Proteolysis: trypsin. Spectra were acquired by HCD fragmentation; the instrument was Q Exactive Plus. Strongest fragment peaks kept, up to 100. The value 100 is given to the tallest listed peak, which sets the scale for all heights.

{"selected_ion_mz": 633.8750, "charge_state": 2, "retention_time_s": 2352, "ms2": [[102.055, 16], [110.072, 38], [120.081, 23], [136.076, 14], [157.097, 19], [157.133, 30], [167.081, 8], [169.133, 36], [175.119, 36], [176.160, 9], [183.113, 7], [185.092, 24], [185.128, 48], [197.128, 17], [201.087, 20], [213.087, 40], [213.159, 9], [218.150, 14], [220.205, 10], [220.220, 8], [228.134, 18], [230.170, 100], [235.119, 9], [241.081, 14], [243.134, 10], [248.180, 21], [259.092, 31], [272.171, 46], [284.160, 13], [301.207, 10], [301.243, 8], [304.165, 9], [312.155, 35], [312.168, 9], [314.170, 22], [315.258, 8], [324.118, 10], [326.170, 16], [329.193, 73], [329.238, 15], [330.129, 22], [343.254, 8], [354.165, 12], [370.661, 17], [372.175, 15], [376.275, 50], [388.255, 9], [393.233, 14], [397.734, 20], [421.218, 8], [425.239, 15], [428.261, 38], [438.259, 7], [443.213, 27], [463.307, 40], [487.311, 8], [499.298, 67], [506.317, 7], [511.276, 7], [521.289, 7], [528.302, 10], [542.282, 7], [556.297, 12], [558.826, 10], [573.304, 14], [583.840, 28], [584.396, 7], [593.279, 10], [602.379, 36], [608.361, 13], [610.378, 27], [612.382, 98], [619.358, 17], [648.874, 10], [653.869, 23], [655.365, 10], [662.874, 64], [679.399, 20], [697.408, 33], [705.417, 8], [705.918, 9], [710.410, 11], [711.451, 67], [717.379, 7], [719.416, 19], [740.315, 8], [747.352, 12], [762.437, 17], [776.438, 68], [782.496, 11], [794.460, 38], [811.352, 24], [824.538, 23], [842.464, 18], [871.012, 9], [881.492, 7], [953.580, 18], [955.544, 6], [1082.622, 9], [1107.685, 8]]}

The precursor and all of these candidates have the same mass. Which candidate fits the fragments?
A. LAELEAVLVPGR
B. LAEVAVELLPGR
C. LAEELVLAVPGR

The peptide is LAEELVLAVPGR (C). b and y ions with a match: 9 for A, 6 for B and 14 for C.

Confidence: firm
Ion assignments:
ion	m/z
imm(E)	102.055
a2	157.133
y1	175.119
b2	185.128
y3-NH3	312.168
b3	314.170
y3	329.193
internal AEE	330.129
internal EEL-H2O	354.165
internal EEL	372.175
y4	428.261
b4	443.213
y5	499.298
a5	528.302
b5	556.297
y6	612.382
b6	655.365
y7	711.451
y8	824.538
y9	953.580
y10	1082.622